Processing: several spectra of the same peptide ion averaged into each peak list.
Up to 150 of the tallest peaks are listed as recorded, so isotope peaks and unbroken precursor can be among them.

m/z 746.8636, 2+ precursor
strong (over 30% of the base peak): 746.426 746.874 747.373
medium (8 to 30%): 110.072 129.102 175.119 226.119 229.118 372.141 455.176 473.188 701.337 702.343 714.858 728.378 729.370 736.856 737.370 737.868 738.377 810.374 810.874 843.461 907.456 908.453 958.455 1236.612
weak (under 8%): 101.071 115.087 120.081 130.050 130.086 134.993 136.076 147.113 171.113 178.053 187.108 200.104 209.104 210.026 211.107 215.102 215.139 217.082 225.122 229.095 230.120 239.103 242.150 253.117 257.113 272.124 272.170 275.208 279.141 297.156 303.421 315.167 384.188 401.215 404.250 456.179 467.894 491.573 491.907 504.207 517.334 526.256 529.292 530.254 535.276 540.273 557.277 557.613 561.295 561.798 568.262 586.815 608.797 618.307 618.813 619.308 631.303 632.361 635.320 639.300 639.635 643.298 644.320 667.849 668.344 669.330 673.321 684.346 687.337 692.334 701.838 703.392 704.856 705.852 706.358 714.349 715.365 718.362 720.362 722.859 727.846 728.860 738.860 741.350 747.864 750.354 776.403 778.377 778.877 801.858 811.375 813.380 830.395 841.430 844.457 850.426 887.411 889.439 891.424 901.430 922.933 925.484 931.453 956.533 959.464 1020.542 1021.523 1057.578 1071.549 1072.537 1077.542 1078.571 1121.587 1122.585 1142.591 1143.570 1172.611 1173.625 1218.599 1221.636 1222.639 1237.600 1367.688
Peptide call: (+42.01)-DVDTLGM(+15.99)ADIEKK [very high]
Modified residues: acetylation on the N-terminus and oxidation on M7
Monoisotopic mass: 1491.7127 Da
Share of listed intensity explained: 27%
From protein: Dihydrolipoyllysine-residue succinyltransferase component of 2-oxoglutarate dehydrogenase complex (sucB, P0AFG6)
Protein's organism: Escherichia coli
Order not shown by the fragments: none
Peak labels:
| m/z | ion |
|---|---|
| 147.113 | y1 |
| 275.208 | y2 |
| 404.250 | y3 |
| 517.334 | y4 |
| 632.361 | y5 |
| 703.392 | y6 |
| 850.426 | y7 |
| 907.456 | y8 |
| 1020.542 | y9 |
| 1121.587 | y10 |
| 561.295 | y10++ |
| 1236.612 | y11 |
| 618.813 | y11++ |
| 668.344 | y12++ |
| 257.113 | b2 |
| 372.141 | b3 |
| 473.188 | b4 |
| 643.298 | b6 |
| 129.102 | y1-H2O |
| 130.086 | y1-NH3 |
| 843.461 | y8-CH4SO |
| 889.439 | y8-H2O |
| 956.533 | y9-CH4SO |
| 1057.578 | y10-CH4SO |
| 529.292 | y10-CH4SO++ |
| 1172.611 | y11-CH4SO |
| 1218.599 | y11-H2O |
| 586.815 | y11-CH4SO++ |
| 239.103 | b2-H2O |
| 455.176 | b4-H2O |
| 568.262 | b5-H2O |
| 130.050 | a1 |
| 229.118 | a2 |
| 714.858 | prec-CH4SO++ |
| 230.120 | a2 M+1 |
| 456.179 | b4-H2O M+1 |
| 561.798 | y10++ M+1 |
| 619.308 | y11++ M+1 |
| 715.365 | prec-CH4SO++ M+1 |
| 844.457 | y8-CH4SO M+1 |
| 908.453 | y8 M+1 |
| 1122.585 | y10 M+1 |
| 1173.625 | y11-CH4SO M+1 |
| 1237.600 | y11 M+1 |

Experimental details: The analysed material came from Escherichia coli. Peptide fragmentation: HCD.